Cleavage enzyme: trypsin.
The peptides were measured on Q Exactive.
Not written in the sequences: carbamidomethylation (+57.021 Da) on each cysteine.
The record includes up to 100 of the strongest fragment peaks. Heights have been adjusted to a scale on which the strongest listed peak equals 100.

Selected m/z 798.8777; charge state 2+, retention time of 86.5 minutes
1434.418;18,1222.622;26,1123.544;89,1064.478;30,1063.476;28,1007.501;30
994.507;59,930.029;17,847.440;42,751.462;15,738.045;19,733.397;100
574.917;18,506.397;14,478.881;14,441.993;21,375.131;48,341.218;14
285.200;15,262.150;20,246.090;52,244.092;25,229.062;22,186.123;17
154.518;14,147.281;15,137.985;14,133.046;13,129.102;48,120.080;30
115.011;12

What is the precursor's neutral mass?
Applying (m/z − 1.00728) × 2 yields 1595.741 Da.

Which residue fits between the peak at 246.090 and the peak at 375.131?
Subtraction gives 129.041, which matches the residue mass of glutamate (E) (129.043).

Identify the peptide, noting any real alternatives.
1. MNEVEFNPQFVSR (near certain)

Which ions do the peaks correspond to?
Imm-F 120.08
b(2)-NH3 229.06
internal NE 244.09
b(2) 246.09
y(2) 262.15
b(3) 375.13
y(6) 733.40
y(7) 847.44
y(8) 994.51
y(9) 1123.54
y(10) 1222.62

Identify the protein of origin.
Multifunctional methyltransferase subunit TRM112-like protein (TRMT112, A0A671XIG0), residues 31 to 43.

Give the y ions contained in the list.
y2, y6, y7, y8, y9 and y10.